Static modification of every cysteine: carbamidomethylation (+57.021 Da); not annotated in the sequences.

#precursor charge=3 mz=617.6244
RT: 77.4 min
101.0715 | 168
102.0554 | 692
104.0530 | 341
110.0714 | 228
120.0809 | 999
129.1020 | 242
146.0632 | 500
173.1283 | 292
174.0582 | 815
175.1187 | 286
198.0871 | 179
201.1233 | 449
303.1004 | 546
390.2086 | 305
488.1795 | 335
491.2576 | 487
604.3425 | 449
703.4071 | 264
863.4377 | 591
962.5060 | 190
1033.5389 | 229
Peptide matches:
#1 (+42.01)-MEAGGLGCAVCVLTGASR [0.99]
Modifications: acetylation on the N-terminus
Calculated mass: 1849.8485 Da
Mass error: +1.6 ppm
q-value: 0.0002
Protein's organism: Mus musculus
Precursor neutral mass: 1849.851 Da
Order not shown by the fragments: A3-G5, L6-C8, G15-S17
Interpreted peaks:
m/z 102.0554: Imm-E
m/z 104.0530: Imm-M
m/z 146.0632: a1+
m/z 174.0582: b1+
m/z 175.1187: y1+
m/z 303.1004: b2+
m/z 390.2086: y4+
m/z 488.1795: b5+
m/z 491.2576: y5+
m/z 604.3425: y6+
m/z 703.4071: y7+
m/z 863.4377: y8+
m/z 962.5060: y9+
m/z 1033.5389: y10+

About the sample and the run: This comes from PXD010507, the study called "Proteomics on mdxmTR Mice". The sample was sourced from Mus musculus. Sample conditions: strain: mdxmTR; material: skeletal muscle. Protein digestion was performed with trypsin. The experiment used Q Exactive as its mass spectrometer.